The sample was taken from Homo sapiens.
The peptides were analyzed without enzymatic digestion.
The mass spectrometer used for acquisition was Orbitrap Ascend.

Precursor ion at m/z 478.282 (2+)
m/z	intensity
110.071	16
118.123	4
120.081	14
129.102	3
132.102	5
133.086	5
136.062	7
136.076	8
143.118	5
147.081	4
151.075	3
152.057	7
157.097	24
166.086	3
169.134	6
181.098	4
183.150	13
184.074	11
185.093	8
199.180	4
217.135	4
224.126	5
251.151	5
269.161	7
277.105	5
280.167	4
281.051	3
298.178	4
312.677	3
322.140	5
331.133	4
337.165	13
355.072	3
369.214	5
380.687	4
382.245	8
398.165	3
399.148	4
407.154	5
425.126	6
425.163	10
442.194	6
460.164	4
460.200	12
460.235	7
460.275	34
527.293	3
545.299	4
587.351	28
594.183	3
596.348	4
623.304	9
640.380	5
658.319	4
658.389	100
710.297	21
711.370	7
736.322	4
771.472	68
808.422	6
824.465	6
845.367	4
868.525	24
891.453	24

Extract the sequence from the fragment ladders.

A neutral mass of 954.549 Da follows from the precursor at m/z 478.282 with charge 2+.

y-ion series, C-terminus onward, starting at 19.018 (water plus a proton):
y1 132.102: +113.084 = L/I
y ion 587.351: +455.249 = a gap, not read here
y ion 658.389: +71.038 = A
y ion 771.472: +113.083 = L/I
y ion 868.525: +97.053 = P
Gap from the last y ion to MH+: 87.03 = S

b series read N-terminus first; origin at a proton (1.007):
b2 185.093: +184.086 = a gap consistent with P + S
b3 298.178: +113.085 = L/I
b4 369.214: +71.036 = A
b6 596.348: +227.134 = a gap consistent with A + R, or L/I + N, or Q + V
b7 711.370: +115.022 = D
b8 824.465: +113.095 = L/I
The whole peptide (MH+ - H2O) lies 113.08 above the last b ion, matching L/I

These steps get as far as SPLA[227.134]DLL, leaving the gaps open. L = Leu or Ile.

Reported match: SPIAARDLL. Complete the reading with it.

AR accounts for the 227.134 gap (calc. 227.138).
Total: 954.550 Da calculated, 954.549 Da from the precursor.

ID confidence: 99%
Peaks accounted for:
- 658.389: y(6)
- 771.472: y(7)
- 587.351: y(5)
- 868.525: y(8)
- 157.097: a(2)
- 185.093: b(2)
- 711.370: b(7)
- 824.465: b(8)
- 640.380: y(6)-H2O
- 369.214: b(4)
- 132.102: y(1)
- 596.348: b(6)
- 298.178: b(3)
- 280.167: b(3)-H2O